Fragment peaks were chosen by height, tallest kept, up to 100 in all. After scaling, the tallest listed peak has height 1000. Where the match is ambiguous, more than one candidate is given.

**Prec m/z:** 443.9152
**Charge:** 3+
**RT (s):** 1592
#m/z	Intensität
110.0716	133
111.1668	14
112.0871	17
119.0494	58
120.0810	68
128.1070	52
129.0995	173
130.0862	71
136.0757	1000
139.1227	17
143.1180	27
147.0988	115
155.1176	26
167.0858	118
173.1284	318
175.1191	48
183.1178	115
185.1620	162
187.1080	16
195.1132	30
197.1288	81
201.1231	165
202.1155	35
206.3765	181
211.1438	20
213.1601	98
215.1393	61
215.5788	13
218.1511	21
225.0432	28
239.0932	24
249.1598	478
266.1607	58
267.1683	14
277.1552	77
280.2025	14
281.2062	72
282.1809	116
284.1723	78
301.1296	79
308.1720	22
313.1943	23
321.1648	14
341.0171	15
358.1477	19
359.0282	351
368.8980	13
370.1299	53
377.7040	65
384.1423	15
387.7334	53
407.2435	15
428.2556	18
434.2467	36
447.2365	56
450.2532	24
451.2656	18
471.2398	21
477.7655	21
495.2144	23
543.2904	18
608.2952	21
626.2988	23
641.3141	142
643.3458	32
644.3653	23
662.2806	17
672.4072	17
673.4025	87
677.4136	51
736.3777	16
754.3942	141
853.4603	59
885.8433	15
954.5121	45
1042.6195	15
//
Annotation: 284.1723 y2 +HK; 447.2365 y3 +Y; 641.3141 y5 +GH; 321.1648 y5++; 754.3942 y6 +I; 377.7040 y6++; 853.4603 y7 +V; 954.5121 y8 +T; 477.7655 y8++; 277.1552 b2 +YI; 130.0862 y1-NH3; 266.1607 y2-H2O; 249.1598 a2; 173.1284 VT-CO internal; 201.1231 VT internal; 213.1601 IV internal; 301.1296 HY internal; 308.1720 IGH internal; 407.2435 VIGH internal; 495.2144 GHYH internal; 110.0716 imm. H; 136.0757 imm. Y
Proposed sequence: YIVTVIGHYHK
Confidence: almost certain
Next best: n/a
PTMs: none
Error: -0.3 ppm
Explained intensity: 54%
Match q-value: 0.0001
From protein: Flavoprotein (PF0751, Q8U2S9)
Protein positions: 202-212
Species: Pyrococcus furiosus

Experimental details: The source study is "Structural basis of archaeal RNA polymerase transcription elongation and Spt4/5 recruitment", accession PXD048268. The sample comes from Pyrococcus furiosus. His-tag pulldown on MagneHis beads from lysed cells, acetone precipitation, SDS-PAGE with 23 gel slices, in-gel trypsin digestion, C18 nanoLC, Q Exactive HF DDA Top30; Mascot-merged results per lane. Sample conditions: material: His-tag affinity eluate from cell lysate; genotype: His-tagged rpoD (RNA polymerase subunit D); treatment: pulldown bait: His-tagged RNA polymerase; time: 12 hours growth; medium: half-strength SME with yeast extract, peptone, pyruvate; setting: 95 °C, anaerobic. Proteins were digested with trypsin. Data acquired on Q Exactive HF.